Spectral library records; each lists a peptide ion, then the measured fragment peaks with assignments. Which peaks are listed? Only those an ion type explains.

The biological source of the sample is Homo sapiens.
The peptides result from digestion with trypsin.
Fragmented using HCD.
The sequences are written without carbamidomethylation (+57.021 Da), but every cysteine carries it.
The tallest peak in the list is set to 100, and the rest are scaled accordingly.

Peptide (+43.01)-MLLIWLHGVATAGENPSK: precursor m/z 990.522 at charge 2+
110.0718 15 imm H
129.1024 14 y1-H2O
147.1127 14 y1
159.0912 5 imm W
175.0536 25 b1
195.0876 34 internal HG
288.1369 76 b2
294.1544 29 internal HGV
331.1978 54 y3
401.2210 100 b3
445.2399 23 y4
514.3063 76 b4
584.2888 21 y12^2
613.2919 12 y6-H2O
631.3041 16 y6
700.3892 38 b5
702.3321 6 y7
733.8667 25 y14^2
790.4114 14 y15^2
803.3819 12 y8
874.4233 27 y9
950.5141 14 b7
973.4930 12 y10
982.0073 5 prec-NH3^2
1030.5150 68 y11
1167.5748 82 y12
1177.6516 6 b10
1280.6667 40 y13
1466.7366 45 y14
1649.8550 11 b15
Est. probability: 99%